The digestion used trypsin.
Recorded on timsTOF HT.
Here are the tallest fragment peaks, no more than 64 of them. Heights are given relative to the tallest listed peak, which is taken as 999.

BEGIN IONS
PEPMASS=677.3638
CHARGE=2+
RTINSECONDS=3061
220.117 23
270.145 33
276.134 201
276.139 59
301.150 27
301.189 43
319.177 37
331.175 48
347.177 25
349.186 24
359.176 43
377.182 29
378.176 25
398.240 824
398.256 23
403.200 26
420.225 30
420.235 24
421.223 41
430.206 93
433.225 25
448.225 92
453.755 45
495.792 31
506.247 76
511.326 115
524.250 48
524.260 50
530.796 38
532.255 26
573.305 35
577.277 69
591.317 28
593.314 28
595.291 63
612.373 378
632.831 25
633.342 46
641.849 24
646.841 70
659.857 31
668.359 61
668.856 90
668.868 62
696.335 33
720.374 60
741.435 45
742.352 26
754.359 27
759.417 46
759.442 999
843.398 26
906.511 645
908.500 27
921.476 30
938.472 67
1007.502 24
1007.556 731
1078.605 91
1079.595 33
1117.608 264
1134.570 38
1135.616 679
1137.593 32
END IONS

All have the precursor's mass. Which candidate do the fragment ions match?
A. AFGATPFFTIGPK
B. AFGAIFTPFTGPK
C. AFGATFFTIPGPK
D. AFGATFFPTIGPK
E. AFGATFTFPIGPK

C.

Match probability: 0.99
Annotated peaks:
y7 759.442
y4 398.240
y9 1007.556
y11 1135.616
y8 906.511
y6 612.373
y11-H2O 1117.608
b3 276.134
y5 511.326
b5-H2O 430.206
b5 448.225
y10 1078.605
precursor-NH3²⁺ 668.856
b6-H2O 577.277
b9-H2O 938.472
b6 595.291
precursor-H2O²⁺ 668.359
y12-NH3²⁺ 633.342
y7-H2O 741.435
y8²⁺ 453.755
y3 301.189
y10-H2O²⁺ 530.796
a4 319.177
a5 420.225
internal FGAT 377.182
b7 742.352
b8 843.398
y12-H2O²⁺ 632.831
b4 347.177
y12²⁺ 641.849